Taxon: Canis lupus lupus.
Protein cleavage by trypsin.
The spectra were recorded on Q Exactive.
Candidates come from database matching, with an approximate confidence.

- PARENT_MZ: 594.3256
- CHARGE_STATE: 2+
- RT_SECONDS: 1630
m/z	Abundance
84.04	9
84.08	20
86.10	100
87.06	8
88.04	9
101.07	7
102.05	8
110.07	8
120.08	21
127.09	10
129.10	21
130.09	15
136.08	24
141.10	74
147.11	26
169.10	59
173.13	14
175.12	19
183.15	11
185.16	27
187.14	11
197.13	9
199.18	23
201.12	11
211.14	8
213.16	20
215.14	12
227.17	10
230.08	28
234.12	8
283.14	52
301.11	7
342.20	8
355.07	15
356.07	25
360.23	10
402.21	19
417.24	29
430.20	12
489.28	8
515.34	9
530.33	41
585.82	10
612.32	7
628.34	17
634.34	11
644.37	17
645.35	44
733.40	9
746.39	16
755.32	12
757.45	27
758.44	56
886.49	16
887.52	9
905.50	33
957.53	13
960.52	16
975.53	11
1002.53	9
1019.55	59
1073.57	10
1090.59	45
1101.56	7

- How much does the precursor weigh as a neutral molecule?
  Neutral mass = 2 × (m/z − 1.00728) = 1186.637 Da.

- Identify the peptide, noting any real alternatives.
  PANFLDLGGGVK
Conf.: 99%

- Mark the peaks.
  84.08 = imm K-NH3, 86.10 = imm L/I, 87.06 = imm N, 88.04 = imm D, 120.08 = imm F, 129.10 = y1-H2O, 130.09 = y1-NH3, 141.10 = a2, 147.11 = y1, 169.10 = b2, 283.14 = b3, 342.20 = internal-LDL, 360.23 = y4, 402.21 = a4, 417.24 = y5, 430.20 = b4, 530.33 = y6, 645.35 = y7, 758.44 = y8, 905.50 = y9, 1002.53 = y10-NH3, 1019.55 = y10, 1073.57 = y11-NH3, 1090.59 = y11

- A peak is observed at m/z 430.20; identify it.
  m/z 430.20 corresponds to b4, i.e. the first 4 residues (PANF), charge 1+.

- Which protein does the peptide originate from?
  Succinate--CoA ligase [GDP-forming] subunit beta, mitochondrial (SUCLG2, A0A8C0S892), residues 346 to 357.

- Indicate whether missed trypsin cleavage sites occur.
  No missed cleavages.

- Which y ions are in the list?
  y1, y4, y5, y6, y7, y8, y9, y10 and y11.